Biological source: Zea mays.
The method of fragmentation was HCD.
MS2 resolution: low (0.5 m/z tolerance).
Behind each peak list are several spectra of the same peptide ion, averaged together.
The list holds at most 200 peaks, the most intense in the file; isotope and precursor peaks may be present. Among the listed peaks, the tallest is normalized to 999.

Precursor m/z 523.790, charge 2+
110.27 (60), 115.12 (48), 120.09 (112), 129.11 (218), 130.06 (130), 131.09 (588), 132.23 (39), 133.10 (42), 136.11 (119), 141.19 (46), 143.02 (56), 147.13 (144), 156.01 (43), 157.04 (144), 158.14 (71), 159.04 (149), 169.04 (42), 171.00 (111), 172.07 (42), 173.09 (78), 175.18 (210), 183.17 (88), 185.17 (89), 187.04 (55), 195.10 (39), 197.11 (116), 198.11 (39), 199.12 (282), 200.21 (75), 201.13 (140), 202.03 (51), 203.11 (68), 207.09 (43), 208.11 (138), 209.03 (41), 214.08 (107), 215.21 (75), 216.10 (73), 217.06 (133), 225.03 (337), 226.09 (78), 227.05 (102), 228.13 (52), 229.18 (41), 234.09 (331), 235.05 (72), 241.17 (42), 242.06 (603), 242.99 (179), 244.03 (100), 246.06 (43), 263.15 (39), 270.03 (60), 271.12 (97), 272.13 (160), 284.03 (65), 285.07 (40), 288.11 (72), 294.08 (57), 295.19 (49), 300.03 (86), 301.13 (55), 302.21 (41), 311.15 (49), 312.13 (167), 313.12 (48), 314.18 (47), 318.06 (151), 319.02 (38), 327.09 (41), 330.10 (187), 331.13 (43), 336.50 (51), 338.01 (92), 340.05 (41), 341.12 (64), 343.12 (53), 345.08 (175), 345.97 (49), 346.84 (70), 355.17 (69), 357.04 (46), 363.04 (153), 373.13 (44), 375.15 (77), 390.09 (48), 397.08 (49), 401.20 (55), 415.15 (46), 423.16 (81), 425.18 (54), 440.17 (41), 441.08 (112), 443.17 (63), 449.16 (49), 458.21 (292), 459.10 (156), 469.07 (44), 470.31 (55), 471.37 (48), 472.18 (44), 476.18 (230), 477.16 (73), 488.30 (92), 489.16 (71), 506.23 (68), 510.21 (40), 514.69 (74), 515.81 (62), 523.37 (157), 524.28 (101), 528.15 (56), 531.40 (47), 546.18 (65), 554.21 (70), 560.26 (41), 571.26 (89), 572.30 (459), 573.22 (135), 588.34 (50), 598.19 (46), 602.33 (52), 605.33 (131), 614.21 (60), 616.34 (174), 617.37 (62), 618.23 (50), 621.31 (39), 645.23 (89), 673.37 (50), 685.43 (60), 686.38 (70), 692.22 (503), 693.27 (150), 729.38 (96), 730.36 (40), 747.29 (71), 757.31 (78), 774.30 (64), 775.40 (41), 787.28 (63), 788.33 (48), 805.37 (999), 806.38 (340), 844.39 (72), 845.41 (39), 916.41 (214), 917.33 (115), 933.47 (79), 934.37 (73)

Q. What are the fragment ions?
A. 129.11 y1-H2O, 147.13 y1, 214.08 a2, 217.06 y2-NH3, 225.03 b2-NH3, 234.09 y2, 242.06 b2, 345.08 y3-H2O, 355.17 b3, 363.04 y3, 425.18 b4-NH3, 458.21 y4-H2O or y8-H2O++, 476.18 y4, 477.16 y4 13C, 554.21 b5-NH3, 571.26 b5, 605.33 y5, 692.22 y6, 693.27 y6 13C, 805.37 y7, 806.38 y7 13C, 916.41 y8-NH3, 917.33 y8-NH3 13C, 933.47 y8

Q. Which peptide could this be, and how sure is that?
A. LQLSELESK, 99%